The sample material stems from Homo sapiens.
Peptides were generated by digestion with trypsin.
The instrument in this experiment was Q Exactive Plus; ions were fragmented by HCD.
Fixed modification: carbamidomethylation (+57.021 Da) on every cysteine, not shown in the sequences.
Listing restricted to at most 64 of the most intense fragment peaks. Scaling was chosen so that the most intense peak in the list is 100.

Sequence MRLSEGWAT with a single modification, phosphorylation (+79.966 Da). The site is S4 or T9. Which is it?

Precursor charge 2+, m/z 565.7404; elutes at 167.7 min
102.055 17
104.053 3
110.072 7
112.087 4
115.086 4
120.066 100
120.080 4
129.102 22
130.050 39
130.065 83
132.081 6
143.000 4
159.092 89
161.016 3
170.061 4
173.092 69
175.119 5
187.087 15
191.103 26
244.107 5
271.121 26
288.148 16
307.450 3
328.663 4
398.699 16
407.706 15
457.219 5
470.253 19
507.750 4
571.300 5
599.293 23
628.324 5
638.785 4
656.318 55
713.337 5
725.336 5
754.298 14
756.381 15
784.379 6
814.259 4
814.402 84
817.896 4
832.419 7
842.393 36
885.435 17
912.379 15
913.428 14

The site is S4, and the peptide is written MRLS(ph)EGWAT. Judged by y1 at 120.066, y2 at 191.103 and b6 at 754.298, the fit is to S4 and not to T9.

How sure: firm
Assignments: y1 120.066, W immonium 159.092, y2-H2O 173.092, b6-H3PO4 656.318, b7-H3PO4 842.393, b2-NH3 271.121, y2 191.103, b5-H3PO4 599.293, b4-H3PO4 470.253, y1-H2O 102.055, b2 288.148, b8-H3PO4 913.428, b6 754.298, internal GW 244.107, b8-H3PO4^2 457.219, b6-H3PO4^2 328.663, R-NH3 immonium 112.087, M immonium 104.053